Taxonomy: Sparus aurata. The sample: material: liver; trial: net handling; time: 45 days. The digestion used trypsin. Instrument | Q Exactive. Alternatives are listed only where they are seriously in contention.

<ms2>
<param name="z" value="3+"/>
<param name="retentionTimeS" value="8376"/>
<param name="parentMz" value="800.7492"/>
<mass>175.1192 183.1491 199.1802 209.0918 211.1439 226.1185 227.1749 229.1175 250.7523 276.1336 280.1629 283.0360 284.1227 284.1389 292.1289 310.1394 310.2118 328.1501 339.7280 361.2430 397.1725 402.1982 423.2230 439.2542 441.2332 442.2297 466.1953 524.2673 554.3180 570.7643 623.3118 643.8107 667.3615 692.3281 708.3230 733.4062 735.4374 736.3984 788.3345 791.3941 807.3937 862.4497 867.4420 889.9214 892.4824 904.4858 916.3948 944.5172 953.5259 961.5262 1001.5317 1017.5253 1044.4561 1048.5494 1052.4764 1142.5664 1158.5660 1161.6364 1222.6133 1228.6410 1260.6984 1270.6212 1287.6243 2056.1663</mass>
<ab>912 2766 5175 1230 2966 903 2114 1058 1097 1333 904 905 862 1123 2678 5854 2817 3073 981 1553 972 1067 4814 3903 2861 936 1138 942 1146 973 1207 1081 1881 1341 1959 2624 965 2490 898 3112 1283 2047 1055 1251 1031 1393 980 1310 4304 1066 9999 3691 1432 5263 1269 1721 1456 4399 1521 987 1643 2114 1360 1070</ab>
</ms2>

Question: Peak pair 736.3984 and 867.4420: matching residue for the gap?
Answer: Difference 131.0436, in line with methionine (M) (residue mass 131.0405).

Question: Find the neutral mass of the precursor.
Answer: 2399.226 Da, the result of (m/z minus 1.00728) times 3.

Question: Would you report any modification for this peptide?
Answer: Yes, oxidation on M20.

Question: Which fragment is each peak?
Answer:
ion	m/z
y4	466.1953
y6 +EI	708.3230
y7 +V	807.3937
y9 +PL	1017.5253
b2 +LL	227.1749
b6	623.3118
b7 +L	736.3984
b8 +M	867.4420
b10 +FQ	1142.5664
b11 +Q	1270.6212
y4-CH4SO	402.1982
y9-CH4SO	953.5259
a2	199.1802

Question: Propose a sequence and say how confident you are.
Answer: LLSDGHLMFQQIPLVEIDGM(ox)K
Certainty: 0.98

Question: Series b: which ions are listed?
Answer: b2, b6, b7, b8, b10 and b11.

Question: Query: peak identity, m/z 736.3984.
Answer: At m/z 736.3984 the ion is b7, which denotes the first 7 residues (LLSDGHL), charge 1+.